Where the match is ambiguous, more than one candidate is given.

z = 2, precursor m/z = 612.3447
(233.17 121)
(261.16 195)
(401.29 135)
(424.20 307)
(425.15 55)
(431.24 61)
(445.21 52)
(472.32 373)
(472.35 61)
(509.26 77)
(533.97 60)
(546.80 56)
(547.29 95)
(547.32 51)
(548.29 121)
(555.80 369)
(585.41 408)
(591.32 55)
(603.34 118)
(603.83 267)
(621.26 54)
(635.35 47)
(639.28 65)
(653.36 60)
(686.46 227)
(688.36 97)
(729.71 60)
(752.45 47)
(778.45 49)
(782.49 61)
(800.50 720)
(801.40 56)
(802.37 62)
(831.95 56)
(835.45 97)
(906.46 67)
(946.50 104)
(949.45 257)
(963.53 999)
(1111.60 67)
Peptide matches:
1) LFM(+31.99)NTIAILR (0.90)
Modifications: dioxidation on M3 | Elemental formula: C55H94N14O15S | Calculated monoisotopic mass: 1222.6744 Da | Bonds covered: 7 of 9 | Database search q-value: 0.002 | From protein: Ubiquitin D (LOC786987, A0AAA9S5I2) | Residues: 498-507 | Species: Bos taurus | Precursor neutral mass: 1222.675 Da | Order not shown by the fragments: I8-R10
Ion assignments: a2 at 233.17 | b2 at 261.16 | y3 at 401.29 | b3 at 424.20 | y4 at 472.32 | y9-H2O^2+ at 546.80 | y9-NH3^2+ at 547.29 | y9^2+ at 555.80 | y5 at 585.41 | prec-H2O^2+ at 603.34 | prec-NH3^2+ at 603.83 | b5-H2O at 621.26 | b5 at 639.28 | y6 at 686.46 | y7-H2O at 782.49 | y7 at 800.50 | y8-NH3 at 946.50 | y8 at 963.53

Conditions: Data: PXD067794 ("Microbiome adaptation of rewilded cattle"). This one is from Bos taurus. Sample conditions: material: feces; setting: rewilded free-ranging herd, forest and coastal foraging; extract: microbial cell protein, in-gel tryptic digest. Digestion protease: trypsin. Acquisition was done on timsTOF Pro.